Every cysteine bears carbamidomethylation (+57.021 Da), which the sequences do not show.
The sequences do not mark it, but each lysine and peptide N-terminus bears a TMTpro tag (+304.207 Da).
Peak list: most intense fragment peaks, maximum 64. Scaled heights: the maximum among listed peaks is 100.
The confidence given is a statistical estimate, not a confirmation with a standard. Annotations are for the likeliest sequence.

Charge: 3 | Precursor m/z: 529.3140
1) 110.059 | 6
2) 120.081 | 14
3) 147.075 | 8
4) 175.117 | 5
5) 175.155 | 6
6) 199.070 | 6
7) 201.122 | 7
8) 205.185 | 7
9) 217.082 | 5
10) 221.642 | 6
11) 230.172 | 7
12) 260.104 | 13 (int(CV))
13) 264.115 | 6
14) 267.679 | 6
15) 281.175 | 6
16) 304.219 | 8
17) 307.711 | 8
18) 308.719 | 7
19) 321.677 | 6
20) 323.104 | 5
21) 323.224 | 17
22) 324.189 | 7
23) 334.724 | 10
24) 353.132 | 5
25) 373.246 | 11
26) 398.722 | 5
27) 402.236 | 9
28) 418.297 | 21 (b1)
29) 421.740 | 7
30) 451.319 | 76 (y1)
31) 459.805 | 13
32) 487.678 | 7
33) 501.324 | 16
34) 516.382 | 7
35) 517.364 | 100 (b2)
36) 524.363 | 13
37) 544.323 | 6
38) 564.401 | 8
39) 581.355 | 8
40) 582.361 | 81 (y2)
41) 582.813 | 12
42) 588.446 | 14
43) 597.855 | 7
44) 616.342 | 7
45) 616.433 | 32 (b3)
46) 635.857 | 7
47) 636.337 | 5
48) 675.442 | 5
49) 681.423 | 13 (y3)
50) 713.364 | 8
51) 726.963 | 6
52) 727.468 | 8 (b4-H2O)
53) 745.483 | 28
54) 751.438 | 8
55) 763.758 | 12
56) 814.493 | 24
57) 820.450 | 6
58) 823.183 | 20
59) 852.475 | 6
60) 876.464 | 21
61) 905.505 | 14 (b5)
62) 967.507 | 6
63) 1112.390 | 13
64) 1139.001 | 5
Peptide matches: {"LVVECVMK": "99%"}
Modifications: only the fixed ones | Mass error: -1.7 ppm | Explained intensity: 42% | Protein: Fatty acid-binding protein, adipocyte (FABP4, P15090) | Protein positions: 114-121 | Taxon: Homo sapiens | Observed mass: 1584.920 Da

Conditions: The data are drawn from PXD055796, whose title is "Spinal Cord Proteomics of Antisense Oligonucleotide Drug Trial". The sample analysed here came from Homo sapiens. Sample conditions: run type: fraction series; material: spinal cord tissue; extract: high-pH reversed-phase peptide fraction; fraction: 23. Digestion: trypsin. Run on Orbitrap Astral, fragmented with HCD.